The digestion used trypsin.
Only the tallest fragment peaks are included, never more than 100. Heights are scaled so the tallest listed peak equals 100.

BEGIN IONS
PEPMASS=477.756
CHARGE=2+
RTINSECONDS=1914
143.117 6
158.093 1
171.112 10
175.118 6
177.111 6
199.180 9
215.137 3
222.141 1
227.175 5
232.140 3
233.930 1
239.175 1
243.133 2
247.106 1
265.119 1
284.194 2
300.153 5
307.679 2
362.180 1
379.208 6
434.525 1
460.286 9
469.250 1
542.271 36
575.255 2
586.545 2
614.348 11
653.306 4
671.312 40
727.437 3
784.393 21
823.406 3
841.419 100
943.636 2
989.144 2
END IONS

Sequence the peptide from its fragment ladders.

Taking the precursor at m/z 477.756 with its charge of 2+, we get a neutral mass of 953.497 Da.

y ions: C-terminus first, starting mass water plus a proton (19.018):
y1 175.118: +156.100 = R
y2 232.140: +57.022 = G
y3 379.208: +147.068 = F
y4 542.271: +163.063 = Y
y5 671.312: +129.041 = E
y6 784.393: +113.081 = L/I
y7 841.419: +57.026 = G
Between the last y ion and the whole peptide (MH+): 113.09 = L/I

Beginning at a proton (1.007), read the b ions from the N-terminus:
b2 171.112: +170.105 = a gap that fits A + V, or G + L/I (order open)
b3 284.194: +113.082 = L/I

With a calculated mass of 953.497 Da, IGLEYFGR is the matched peptide. These steps cannot tell L from I.

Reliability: 0.99
Ions assigned: y1 +R 175.118; y2 +G 232.140; y3 +F 379.208; y4 +Y 542.271; y5 +E 671.312; y6 +L 784.393; y7 +G 841.419; b2 +IG 171.112; b3 +L 284.194; y1-NH3 158.093; y3-NH3 362.180; y5-H2O 653.306; y7-H2O 823.406; a2 143.117; int(LE-CO) 215.137; int(LE) 243.133; int(GLE) 300.153